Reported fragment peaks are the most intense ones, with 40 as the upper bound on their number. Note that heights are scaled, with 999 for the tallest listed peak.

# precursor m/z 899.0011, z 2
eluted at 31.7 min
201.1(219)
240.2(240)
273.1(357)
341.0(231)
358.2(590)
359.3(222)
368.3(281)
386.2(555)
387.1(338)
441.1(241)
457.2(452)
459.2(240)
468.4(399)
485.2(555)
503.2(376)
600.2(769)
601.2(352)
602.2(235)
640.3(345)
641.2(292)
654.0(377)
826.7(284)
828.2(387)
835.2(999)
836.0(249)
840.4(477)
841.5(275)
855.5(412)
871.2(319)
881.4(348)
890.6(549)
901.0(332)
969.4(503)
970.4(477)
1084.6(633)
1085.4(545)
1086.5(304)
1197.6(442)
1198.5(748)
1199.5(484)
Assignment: KGSIVDIDETVHSIRK
Posterior probability: 99%
Formula: C77H133N23O26
Theoretical neutral mass: 1795.9792 Da
Matched intensity: 47%
Bonds covered: 10 of 15
Protein match: Cell division protein FtsA (ftsA, P28264)
Residues: 44-59
Observed mass: 1795.988 Da
Stretches of unproven order: G2-S3, T10-V11, S13-K16
Assigned peaks: y(4)+ = 503.2 | y(5)+ = 640.3 | y(7)+ = 840.4 | y(8)+ = 969.4 | y(9)+ = 1084.6 | y(10)+ = 1197.6 | y(15)++ = 835.2 | b(3)+ = 273.1 | b(4)+ = 386.2 | b(5)+ = 485.2 | b(6)+ = 600.2 | a(4)+ = 358.2 | b(6)+ 13C = 601.2 | y(7)+ 13C = 841.5 | y(9)+ 13C = 1085.4

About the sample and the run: Origin (species): Bacillus subtilis subsp. subtilis NCIB 3610 = ATCC 6051 = DSM 10. The sample: strain: NCIB 3610; material: pellicle biofilm cells; time: 32 h. Protein digestion was performed with trypsin. Fragmentation used: HCD. Expect fragment mass errors of up to 0.5 m/z.